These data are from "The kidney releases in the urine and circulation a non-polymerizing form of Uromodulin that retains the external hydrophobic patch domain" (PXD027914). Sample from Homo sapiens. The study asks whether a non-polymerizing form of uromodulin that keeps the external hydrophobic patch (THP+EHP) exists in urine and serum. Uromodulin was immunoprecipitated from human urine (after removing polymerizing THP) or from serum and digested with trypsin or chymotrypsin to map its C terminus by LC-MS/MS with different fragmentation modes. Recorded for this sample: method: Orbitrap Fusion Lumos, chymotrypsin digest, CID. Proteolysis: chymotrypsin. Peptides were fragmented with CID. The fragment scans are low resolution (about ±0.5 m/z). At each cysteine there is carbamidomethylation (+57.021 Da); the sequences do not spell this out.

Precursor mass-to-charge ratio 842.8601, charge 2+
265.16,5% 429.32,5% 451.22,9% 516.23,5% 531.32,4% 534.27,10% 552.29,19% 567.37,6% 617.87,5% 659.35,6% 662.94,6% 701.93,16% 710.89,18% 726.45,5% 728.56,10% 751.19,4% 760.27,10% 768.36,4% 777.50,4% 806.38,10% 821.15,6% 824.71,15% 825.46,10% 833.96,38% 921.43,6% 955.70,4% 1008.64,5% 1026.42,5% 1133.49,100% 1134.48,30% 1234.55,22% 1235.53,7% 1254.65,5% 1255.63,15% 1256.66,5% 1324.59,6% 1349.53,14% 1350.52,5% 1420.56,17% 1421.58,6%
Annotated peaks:
y9	1133.49
parent-H2O 2+	833.96
y9 M+1	1134.48
y10	1234.55
b5	552.29
y12 2+	710.89
y12	1420.56
y12-H2O 2+	701.93
y11	1349.53
b13 2+	760.27
y6	806.38
b5-H2O	534.27
b4	451.22
y10 M+1	1235.53
y7	921.43
y12 M+1	1421.58
y5	659.35
y9 2+	567.37
y10 2+	617.87
b9	1026.42
y11 M+1	1350.52
b2	265.16
y4	531.32
Best match: TYADTPDDFQLHN[Deamidated]F
Conf.: 0.90
Other possibilities: none found
Elemental formula: C76H101N17O27
Precursor mass error: +0.2 ppm
Bond coverage: 9 of 13
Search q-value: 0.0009
Measured neutral mass: 1683.706 Da
Stretches of unproven order: T1-Y2, P6-D7, L11-N13